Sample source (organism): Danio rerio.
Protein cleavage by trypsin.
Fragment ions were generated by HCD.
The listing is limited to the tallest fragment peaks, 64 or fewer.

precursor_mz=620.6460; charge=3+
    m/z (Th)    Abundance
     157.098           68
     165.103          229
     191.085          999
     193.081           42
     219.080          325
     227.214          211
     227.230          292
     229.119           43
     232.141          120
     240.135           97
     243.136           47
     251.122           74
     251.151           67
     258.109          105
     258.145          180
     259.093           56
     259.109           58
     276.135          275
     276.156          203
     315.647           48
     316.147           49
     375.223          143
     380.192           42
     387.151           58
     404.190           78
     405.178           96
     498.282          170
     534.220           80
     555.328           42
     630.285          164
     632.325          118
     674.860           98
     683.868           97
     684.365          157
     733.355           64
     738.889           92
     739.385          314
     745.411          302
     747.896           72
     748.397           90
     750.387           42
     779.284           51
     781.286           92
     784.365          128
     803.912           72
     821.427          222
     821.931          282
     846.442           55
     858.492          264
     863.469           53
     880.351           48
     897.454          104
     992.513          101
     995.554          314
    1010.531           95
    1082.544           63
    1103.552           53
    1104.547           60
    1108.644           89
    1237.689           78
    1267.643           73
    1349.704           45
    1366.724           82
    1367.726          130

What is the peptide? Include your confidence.
SMFQEELHIIQEVEK
Confidence: high
Competing matches: none close

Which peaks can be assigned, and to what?
191.085: a2
219.080: b2
229.119: int(EV)
243.136: int(EL)
251.151: int(LH)
258.109: int(QE)
258.145: y2-18
259.093: int(EE)
276.135: int(FQ)
276.156: y2
375.223: y3
380.192: int(ELH)
387.151: int(QEE)
405.178: int(FQE)
498.282: y8^2
534.220: int(FQEE)
632.325: y5
674.860: y11-18^2
683.868: y11^2
684.365: y11^2 isotope
738.889: y12-18^2
739.385: y12-17^2
745.411: y6
747.896: y12^2
748.397: y12^2 isotope
821.427: y13^2
821.931: y13^2 isotope
858.492: y7
995.554: y8
1108.644: y9
1237.689: y10
1349.704: y11-17
1366.724: y11
1367.726: y11 isotope